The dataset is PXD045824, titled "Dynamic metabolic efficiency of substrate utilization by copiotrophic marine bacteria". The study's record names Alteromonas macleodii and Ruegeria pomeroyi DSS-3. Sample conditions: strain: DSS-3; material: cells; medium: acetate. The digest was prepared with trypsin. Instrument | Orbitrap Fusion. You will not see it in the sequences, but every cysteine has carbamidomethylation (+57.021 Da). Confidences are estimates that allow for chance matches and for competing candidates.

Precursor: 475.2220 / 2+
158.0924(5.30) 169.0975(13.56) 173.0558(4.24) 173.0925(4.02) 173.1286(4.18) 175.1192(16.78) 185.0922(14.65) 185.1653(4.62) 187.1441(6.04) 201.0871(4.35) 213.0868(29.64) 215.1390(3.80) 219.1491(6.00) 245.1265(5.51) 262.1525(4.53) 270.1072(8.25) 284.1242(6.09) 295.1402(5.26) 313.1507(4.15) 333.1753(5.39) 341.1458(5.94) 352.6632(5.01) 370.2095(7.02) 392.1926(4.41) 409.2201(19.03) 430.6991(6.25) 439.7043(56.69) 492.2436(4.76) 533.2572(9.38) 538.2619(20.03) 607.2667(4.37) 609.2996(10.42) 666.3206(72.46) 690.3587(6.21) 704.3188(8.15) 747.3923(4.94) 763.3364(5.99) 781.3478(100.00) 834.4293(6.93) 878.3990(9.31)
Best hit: APDGAEFSR (prob. 0.99)
Formula: C40H60N12O15; Calculated mass: 948.4301 Da; Mass error: -0.7 ppm; Intensity explained: 82%; Cleavages seen: 8 of 8; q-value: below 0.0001
Ion assignments:
158.0924(5.30)(y1-NH3) 169.0975(13.56)(b2) 173.0558(4.24)(int DG) 173.0925(4.02)(int AE-CO) 173.1286(4.18)(?) 175.1192(16.78)(y1) 185.0922(14.65)(int PD-CO) 185.1653(4.62)(?) 187.1441(6.04)(?) 201.0871(4.35)(int AE) 213.0868(29.64)(int PD) 215.1390(3.80)(?) 219.1491(6.00)(?) 245.1265(5.51)(y2-NH3) 262.1525(4.53)(y2) 270.1072(8.25)(int PDG) 284.1242(6.09)(b3) 295.1402(5.26)(?) 313.1507(4.15)(a4) 333.1753(5.39)(?) 341.1458(5.94)(b4) 352.6632(5.01)(?) 370.2095(7.02)(?) 392.1926(4.41)(y3-NH3) 409.2201(19.03)(y3) 430.6991(6.25)(y8-H2O²⁺) 439.7043(56.69)(y8²⁺) 492.2436(4.76)(?) 533.2572(9.38)(?) 538.2619(20.03)(y4) 607.2667(4.37)(?) 609.2996(10.42)(y5) 666.3206(72.46)(y6) 690.3587(6.21)(?) 704.3188(8.15)(?) 747.3923(4.94)(?) 763.3364(5.99)(y7-H2O) 781.3478(100.00)(y7) 834.4293(6.93)(?) 878.3990(9.31)(y8)